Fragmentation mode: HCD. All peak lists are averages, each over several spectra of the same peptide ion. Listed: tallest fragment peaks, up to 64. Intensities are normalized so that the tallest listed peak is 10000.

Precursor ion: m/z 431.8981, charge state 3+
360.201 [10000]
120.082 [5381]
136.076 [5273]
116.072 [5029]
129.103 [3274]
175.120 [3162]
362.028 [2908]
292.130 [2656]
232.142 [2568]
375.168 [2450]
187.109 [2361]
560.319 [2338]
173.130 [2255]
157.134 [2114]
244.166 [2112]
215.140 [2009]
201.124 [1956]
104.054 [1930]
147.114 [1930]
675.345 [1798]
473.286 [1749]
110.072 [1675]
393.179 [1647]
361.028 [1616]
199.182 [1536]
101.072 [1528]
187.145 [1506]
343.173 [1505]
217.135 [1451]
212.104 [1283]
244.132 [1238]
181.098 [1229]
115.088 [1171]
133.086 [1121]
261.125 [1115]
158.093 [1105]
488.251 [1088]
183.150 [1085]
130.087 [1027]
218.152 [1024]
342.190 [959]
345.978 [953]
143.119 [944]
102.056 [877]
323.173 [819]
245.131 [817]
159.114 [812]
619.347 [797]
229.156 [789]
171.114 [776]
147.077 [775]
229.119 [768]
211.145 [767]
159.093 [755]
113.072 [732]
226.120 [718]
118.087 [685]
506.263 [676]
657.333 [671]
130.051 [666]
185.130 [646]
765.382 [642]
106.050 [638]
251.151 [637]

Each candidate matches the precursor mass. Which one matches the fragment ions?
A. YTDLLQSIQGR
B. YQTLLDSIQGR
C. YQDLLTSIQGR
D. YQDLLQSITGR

YQTLLDSIQGR, labeled B. b and y ion matches: 5 for A, 10 for B, 6 for C and 3 for D.

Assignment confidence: 99%
Annotation:
- 101.072: Q immonium
- 136.076: Y immonium
- 158.093: y1-NH3
- 175.120: y1
- 232.142: y2
- 292.130: b2
- 342.190: y3-H2O
- 343.173: y3-NH3
- 360.201: y3
- 375.168: b3-H2O
- 393.179: b3
- 473.286: y4
- 488.251: b4-H2O
- 506.263: b4
- 560.319: y5
- 619.347: b5
- 657.333: y6-H2O
- 675.345: y6